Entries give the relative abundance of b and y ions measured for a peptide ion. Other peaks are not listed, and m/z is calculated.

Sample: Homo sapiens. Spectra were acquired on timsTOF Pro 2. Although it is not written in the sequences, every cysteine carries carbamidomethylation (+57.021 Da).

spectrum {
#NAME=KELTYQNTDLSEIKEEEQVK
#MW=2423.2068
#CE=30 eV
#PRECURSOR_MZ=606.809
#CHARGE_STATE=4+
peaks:
> 371.229 <38> = b(3)
> 374.240 <5> = y(3)
> 381.187 <51> = y(6)^2+
> 445.235 <54> = y(7)^2+
> 472.277 <100> = b(4)
> 489.748 <47> = b(8)^2+
> 501.777 <62> = y(8)^2+
> 547.262 <53> = b(9)^2+
> 566.298 <60> = y(9)^2+
> 609.814 <51> = y(10)^2+
> 632.325 <42> = y(5)
> 635.340 <74> = b(5)
> 666.356 <73> = y(11)^2+
> 723.870 <96> = y(12)^2+
> 761.368 <46> = y(6)
> 763.398 <67> = b(6)
> 768.383 <38> = b(13)^2+
> 774.394 <29> = y(13)^2+
> 831.415 <64> = y(14)^2+
> 832.430 <37> = b(14)^2+
> 877.441 <33> = b(7)
> 889.463 <42> = y(7)
> 1002.547 <39> = y(8)
> 1093.516 <37> = b(9)
> 1218.621 <31> = y(10)
}

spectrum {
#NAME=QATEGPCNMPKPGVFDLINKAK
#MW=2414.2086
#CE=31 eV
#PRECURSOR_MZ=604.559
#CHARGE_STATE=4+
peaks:
> 346.245 <56> = y(3)
> 460.288 <58> = y(4)
> 487.215 <58> = b(5)
> 573.372 <70> = y(5)
> 584.267 <68> = b(6)
> 601.351 <68> = y(11)^2+
> 665.398 <88> = y(12)^2+
> 684.805 <50> = b(13)^2+
> 686.456 <60> = y(6)
> 713.924 <84> = y(13)^2+
> 801.483 <50> = y(7)
> 836.466 <100> = y(15)^2+
> 916.482 <35> = y(16)^2+
> 989.382 <38> = b(9)
> 993.519 <78> = y(18)^2+
> 1047.620 <22> = y(9)
> 1104.641 <76> = y(10)
> 1201.694 <27> = y(11)
> 1311.582 <24> = b(12)
}

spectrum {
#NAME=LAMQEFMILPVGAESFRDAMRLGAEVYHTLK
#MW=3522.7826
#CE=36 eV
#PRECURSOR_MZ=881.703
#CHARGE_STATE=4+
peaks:
> 316.169 <58> = b(3)
> 444.228 <84> = b(4)
> 573.270 <100> = b(5)
> 720.339 <89> = b(6)
> 851.379 <68> = b(7)
> 880.467 <33> = y(15)^2+
> 964.463 <70> = b(8)
> 1077.547 <84> = b(9)
> 1097.557 <59> = y(19)^2+
}

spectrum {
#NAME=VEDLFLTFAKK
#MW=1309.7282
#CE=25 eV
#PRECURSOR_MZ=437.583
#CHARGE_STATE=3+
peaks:
> 229.118 <100> = b(2)
> 427.760 <97> = y(7)^2+
> 493.313 <25> = y(4)
> 594.361 <72> = y(5)
> 604.298 <69> = b(5)
> 707.445 <69> = y(6)
> 854.513 <97> = y(7)
> 967.598 <63> = y(8)
}

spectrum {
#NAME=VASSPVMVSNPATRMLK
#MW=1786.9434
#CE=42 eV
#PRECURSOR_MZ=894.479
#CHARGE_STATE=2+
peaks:
> 258.145 <94> = b(3)
> 442.230 <55> = b(5)
> 648.386 <58> = y(5)
> 672.339 <66> = b(7)
> 719.423 <100> = y(6)
> 771.407 <52> = b(8)
> 816.476 <62> = y(7)
> 930.519 <68> = y(8)
> 972.482 <38> = b(10)
> 1017.551 <27> = y(9)
> 1247.660 <62> = y(11)
}

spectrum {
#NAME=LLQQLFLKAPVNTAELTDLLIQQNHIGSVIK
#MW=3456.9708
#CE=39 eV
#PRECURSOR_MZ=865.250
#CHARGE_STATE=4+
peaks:
> 355.234 <53> = b(3)
> 434.256 <81> = y(8)^2+
> 483.293 <37> = b(4)
> 503.319 <34> = y(5)
> 562.315 <76> = y(10)^2+
> 576.861 <71> = b(10)^2+
> 596.377 <31> = b(5)
> 616.403 <40> = y(6)
> 618.857 <49> = y(11)^2+
> 675.399 <23> = y(12)^2+
> 683.416 <57> = b(12)^2+
> 731.941 <52> = y(13)^2+
> 733.940 <84> = b(13)^2+
> 743.445 <40> = b(6)
> 753.462 <42> = y(7)
> 769.459 <34> = b(14)^2+
> 789.454 <50> = y(14)^2+
> 833.980 <16> = b(15)^2+
> 839.978 <72> = y(15)^2+
> 856.529 <45> = b(7)
> 867.505 <37> = y(8)
> 890.522 <37> = b(16)^2+
> 896.520 <13> = y(16)^2+
> 941.046 <73> = b(17)^2+
> 961.041 <78> = y(17)^2+
> 984.624 <26> = b(8)
> 995.563 <34> = y(9)
> 996.560 <100> = y(18)^2+
> 998.559 <68> = b(18)^2+
> 1047.084 <57> = y(19)^2+
> 1055.661 <52> = b(9)
> 1104.105 <38> = y(20)^2+
> 1123.622 <36> = y(10)
> 1153.639 <36> = y(21)^2+
> 1202.166 <39> = y(22)^2+
> 1236.706 <27> = y(11)
> 1251.782 <12> = b(11)
> 1349.790 <37> = y(12)
> 1462.874 <5> = y(13)
}

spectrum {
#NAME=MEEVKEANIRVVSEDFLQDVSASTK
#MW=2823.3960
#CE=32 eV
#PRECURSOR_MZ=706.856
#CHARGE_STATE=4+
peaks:
> 261.090 <14> = b(2)
> 335.193 <12> = y(3)
> 354.182 <14> = y(7)^2+
> 390.133 <17> = b(3)
> 406.230 <19> = y(4)
> 418.211 <20> = y(8)^2+
> 474.753 <27> = y(9)^2+
> 489.201 <38> = b(4)
> 493.262 <48> = y(5)
> 548.288 <19> = y(10)^2+
> 592.330 <41> = y(6)
> 600.806 <23> = b(10)^2+
> 617.296 <18> = b(5)
> 650.340 <17> = b(11)^2+
> 670.322 <11> = y(12)^2+
> 699.874 <13> = b(12)^2+
> 707.357 <92> = y(7)
> 746.339 <15> = b(6)
> 807.911 <23> = b(14)^2+
> 835.416 <100> = y(8)
> 865.425 <83> = b(15)^2+
> 938.959 <73> = b(16)^2+
> 948.500 <14> = y(9)
> 995.501 <29> = b(17)^2+
> 1004.521 <10> = y(18)^2+
> 1044.503 <7> = b(9)
> 1117.044 <16> = b(19)^2+
> 1166.578 <12> = b(20)^2+
> 1200.604 <11> = b(10)
> 1398.741 <7> = b(12)
}

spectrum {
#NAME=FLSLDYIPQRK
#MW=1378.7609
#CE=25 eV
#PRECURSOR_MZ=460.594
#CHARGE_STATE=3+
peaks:
> 303.214 <17> = y(2)
> 402.740 <34> = y(6)^2+
> 431.272 <16> = y(3)
> 460.253 <37> = y(7)^2+
> 516.795 <19> = y(8)^2+
> 528.325 <100> = y(4)
> 560.311 <43> = y(9)^2+
> 576.303 <16> = b(5)
> 616.854 <33> = y(10)^2+
> 641.409 <26> = y(5)
> 739.366 <18> = b(6)
> 804.473 <19> = y(6)
> 919.500 <32> = y(7)
}

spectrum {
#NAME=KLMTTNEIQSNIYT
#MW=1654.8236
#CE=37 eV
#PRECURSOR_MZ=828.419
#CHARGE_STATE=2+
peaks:
> 283.129 <75> = y(2)
> 396.213 <40> = y(3)
> 474.274 <41> = b(4)
> 510.256 <36> = y(4)
> 575.322 <61> = b(5)
> 597.288 <53> = y(5)
> 689.365 <70> = b(6)
> 725.346 <26> = y(6)
> 818.408 <35> = b(7)
> 838.430 <30> = y(7)
> 931.492 <35> = b(8)
> 967.473 <36> = y(8)
> 1059.550 <58> = b(9)
> 1081.516 <28> = y(9)
> 1146.582 <11> = b(10)
> 1260.625 <100> = b(11)
> 1283.611 <49> = y(11)
> 1373.709 <22> = b(12)
> 1414.652 <5> = y(12)
}

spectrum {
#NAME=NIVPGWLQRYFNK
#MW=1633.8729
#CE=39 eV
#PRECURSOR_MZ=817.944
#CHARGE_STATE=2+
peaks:
> 228.134 <100> = b(2)
> 327.203 <96> = b(3)
> 727.389 <44> = y(5)
> 780.440 <54> = b(7)
> 855.447 <40> = y(6)
> 968.531 <63> = y(7)
> 1064.600 <73> = b(9)
> 1154.611 <56> = y(8)
> 1308.685 <79> = y(10)
> 1374.732 <33> = b(11)
}

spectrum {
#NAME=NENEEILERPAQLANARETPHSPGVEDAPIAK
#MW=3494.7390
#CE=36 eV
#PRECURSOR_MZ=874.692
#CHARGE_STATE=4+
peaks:
> 244.093 <68> = b(2)
> 487.178 <64> = b(4)
> 498.772 <73> = y(10)^2+
> 499.324 <59> = y(5)
> 542.288 <100> = y(11)^2+
> 996.536 <52> = y(10)
}

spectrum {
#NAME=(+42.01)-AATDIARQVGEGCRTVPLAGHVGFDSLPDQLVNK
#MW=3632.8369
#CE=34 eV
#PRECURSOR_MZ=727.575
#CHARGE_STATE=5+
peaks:
> 360.224 <24> = y(3)
> 371.198 <14> = b(7)^2+
> 407.227 <46> = y(7)^2+
> 463.769 <21> = y(8)^2+
> 514.251 <19> = b(5)
> 585.288 <11> = b(6)
> 601.367 <31> = y(5)
> 686.320 <11> = b(13)^2+
> 716.378 <19> = y(13)^2+
> 716.394 <18> = y(6)
> 764.370 <19> = b(14)^2+
> 813.418 <10> = y(15)^2+
> 813.446 <100> = y(7)
> 864.428 <31> = b(16)^2+
> 869.448 <24> = b(8)
> 905.478 <30> = y(17)^2+
> 926.531 <18> = y(8)
> 1005.015 <21> = b(19)^2+
> 1013.563 <16> = y(9)
> 1033.526 <4> = b(20)^2+
> 1102.055 <11> = b(21)^2+
> 1128.589 <4> = y(10)
> 1253.635 <10> = b(24)^2+
}

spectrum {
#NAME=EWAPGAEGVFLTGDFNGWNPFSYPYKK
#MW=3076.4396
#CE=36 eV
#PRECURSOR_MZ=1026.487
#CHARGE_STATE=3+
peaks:
> 316.129 <41> = b(2)
> 387.166 <100> = b(3)
> 535.324 <22> = y(4)
> 572.295 <46> = y(9)^2+
> 612.278 <19> = b(6)
> 741.320 <26> = b(7)
> 1029.540 <8> = y(8)
> 1091.026 <27> = y(18)^2+
> 1140.560 <26> = y(19)^2+
> 1169.071 <20> = y(20)^2+
> 1233.592 <30> = y(21)^2+
> 1269.110 <3> = y(22)^2+
> 1297.621 <38> = y(23)^2+
> 1346.148 <7> = y(24)^2+
> 1381.666 <29> = y(25)^2+
}